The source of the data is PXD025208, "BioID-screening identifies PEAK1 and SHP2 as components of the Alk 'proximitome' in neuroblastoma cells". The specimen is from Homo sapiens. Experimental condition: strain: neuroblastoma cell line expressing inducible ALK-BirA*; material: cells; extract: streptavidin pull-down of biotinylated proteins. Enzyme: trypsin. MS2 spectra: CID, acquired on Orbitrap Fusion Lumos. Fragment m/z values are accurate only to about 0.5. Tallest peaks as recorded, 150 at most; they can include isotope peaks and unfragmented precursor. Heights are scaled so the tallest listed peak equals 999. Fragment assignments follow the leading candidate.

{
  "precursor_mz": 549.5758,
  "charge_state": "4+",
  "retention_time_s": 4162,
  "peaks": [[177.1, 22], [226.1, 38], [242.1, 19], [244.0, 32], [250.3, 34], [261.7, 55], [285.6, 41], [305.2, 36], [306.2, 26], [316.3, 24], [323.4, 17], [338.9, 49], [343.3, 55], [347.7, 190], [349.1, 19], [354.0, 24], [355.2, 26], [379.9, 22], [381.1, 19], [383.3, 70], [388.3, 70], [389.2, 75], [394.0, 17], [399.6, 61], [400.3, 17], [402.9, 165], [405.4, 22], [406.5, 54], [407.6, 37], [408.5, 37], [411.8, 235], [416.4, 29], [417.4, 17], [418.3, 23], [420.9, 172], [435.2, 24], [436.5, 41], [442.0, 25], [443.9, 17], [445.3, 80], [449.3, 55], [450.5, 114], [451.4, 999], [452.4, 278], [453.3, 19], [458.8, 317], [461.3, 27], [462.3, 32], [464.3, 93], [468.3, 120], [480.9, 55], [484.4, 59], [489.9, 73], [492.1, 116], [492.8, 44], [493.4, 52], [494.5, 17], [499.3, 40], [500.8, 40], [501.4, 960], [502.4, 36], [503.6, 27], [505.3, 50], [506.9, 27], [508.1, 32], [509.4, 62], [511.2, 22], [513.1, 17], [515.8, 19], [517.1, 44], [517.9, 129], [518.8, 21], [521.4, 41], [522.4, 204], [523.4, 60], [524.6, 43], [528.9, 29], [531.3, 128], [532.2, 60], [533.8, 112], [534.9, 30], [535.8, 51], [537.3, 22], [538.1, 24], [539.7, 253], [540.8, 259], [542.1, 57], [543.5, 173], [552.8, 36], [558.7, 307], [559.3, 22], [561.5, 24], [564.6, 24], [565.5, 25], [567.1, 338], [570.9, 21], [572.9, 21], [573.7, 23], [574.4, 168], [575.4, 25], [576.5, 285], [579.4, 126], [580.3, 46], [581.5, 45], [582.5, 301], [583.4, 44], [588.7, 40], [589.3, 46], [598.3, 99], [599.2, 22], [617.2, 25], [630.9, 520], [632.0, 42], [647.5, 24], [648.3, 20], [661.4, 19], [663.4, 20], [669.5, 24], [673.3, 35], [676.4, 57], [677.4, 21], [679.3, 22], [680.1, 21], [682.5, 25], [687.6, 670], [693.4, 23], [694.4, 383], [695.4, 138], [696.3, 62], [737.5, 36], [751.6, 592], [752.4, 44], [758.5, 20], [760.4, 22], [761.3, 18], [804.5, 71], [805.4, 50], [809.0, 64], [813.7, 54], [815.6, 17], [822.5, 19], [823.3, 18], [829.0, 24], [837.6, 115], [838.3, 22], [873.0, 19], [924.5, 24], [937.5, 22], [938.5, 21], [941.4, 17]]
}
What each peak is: y4^2 = 347.7, y5^2 = 411.8, y1 = 451.4, y1+i = 452.4, b10^3 = 458.8, y6^2 = 468.3, b2 = 499.3, b11^3 = 501.4, b7^2 = 517.9, y2 = 522.4, y2+i = 523.4, b12^3 = 539.7, b13^3 = 558.7, b8^2 = 574.4, y3 = 579.4, y3+i = 580.3, b14^3 = 582.5, b9^2 = 630.9, b10^2 = 687.6, y4 = 694.4, y4+i = 695.4, b11^2 = 751.6, b13^2 = 837.6
Rank 1: (tmtpro)-GHADIVHLLLQN(deam)GAK(tmtpro) [very high]
Modified residues: a TMTpro tag on the N-terminus, deamidation on N12 and a TMTpro tag on K15; Elemental formula: C86[13C]14H165N23[15N]4O27; Calculated monoisotopic mass: 2194.2719 Da; Error: +1.0 ppm; Share of listed intensity explained: 55%; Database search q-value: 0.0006; Species: Homo sapiens